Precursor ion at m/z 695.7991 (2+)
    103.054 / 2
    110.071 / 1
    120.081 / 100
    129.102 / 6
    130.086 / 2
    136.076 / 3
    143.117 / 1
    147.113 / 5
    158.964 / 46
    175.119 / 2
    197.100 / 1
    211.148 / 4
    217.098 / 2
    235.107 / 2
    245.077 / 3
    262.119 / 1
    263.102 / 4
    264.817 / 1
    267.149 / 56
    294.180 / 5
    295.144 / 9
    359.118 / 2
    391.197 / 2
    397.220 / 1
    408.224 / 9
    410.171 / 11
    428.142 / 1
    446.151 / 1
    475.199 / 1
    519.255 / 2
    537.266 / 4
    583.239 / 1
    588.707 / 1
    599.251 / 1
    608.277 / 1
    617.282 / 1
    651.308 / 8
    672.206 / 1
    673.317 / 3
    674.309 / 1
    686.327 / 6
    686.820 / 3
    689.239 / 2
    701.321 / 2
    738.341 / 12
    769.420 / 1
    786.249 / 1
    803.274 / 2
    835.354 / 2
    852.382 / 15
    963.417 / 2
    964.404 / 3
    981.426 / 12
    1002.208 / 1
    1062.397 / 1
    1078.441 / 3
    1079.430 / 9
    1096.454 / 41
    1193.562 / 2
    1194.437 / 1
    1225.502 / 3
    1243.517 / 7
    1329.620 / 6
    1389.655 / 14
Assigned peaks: 120.081 -> imm. F, 267.149 -> a(2), 1096.454 -> y(9), 852.382 -> y(7), 738.341 -> y(6), 981.426 -> y(8), 410.171 -> b(3), 408.224 -> y(3), 295.144 -> b(2), 1079.430 -> y(9)-NH3, 651.308 -> y(5), 1243.517 -> y(10), 129.102 -> y(1)-H2O, 147.113 -> y(1), 294.180 -> y(2), 263.102 -> FD internal, 537.266 -> y(4), 245.077 -> DE internal, 1225.502 -> y(10)-H2O, 1078.441 -> y(9)-H2O, 964.404 -> y(8)-NH3, 963.417 -> y(8)-H2O, 235.107 -> FD-CO internal, 130.086 -> y(1)-NH3, 835.354 -> y(7)-NH3, 391.197 -> y(3)-NH3, 359.118 -> DEN internal, 519.255 -> y(4)-H2O, 446.151 -> DENS internal, 262.119 -> NF internal
Rank 1: FFDENSNENFK
Confidence: 99%
Other possibilities: n/a
PTMs: none
Theoretical neutral mass: 1389.5837 Da
Explained intensity: 74%
Cleavages seen: 10 of 10
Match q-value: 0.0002
Source protein: Uncharacterized protein (NVIE_028080, A0A060HKP0)
Protein positions: 69-79
Protein's organism: Nitrososphaera viennensis
Neutral mass: 1389.584 Da
Order taken from the database: none

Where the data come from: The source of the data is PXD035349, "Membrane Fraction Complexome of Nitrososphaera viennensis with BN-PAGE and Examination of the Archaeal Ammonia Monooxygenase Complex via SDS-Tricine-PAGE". The sample derives from Nitrososphaera viennensis EN76. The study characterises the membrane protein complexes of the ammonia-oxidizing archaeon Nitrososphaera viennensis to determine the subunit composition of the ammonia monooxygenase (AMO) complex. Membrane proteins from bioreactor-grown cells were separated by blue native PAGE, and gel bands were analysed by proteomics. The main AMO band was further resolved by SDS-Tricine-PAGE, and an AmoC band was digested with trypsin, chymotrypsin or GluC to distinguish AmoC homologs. The sample: strain: EN76; material: membrane fraction; medium: freshwater medium with ammonium chloride and pyruvate; setting: continuous bioreactor culture; extract: n-dodecyl-beta-D-maltoside solubilised membrane proteins, gel bands. Digested with trypsin. These spectra were measured on Q Exactive HF. The peak lists were processed by MaxQuant, which moves fragments of known charge to their 1+ m/z.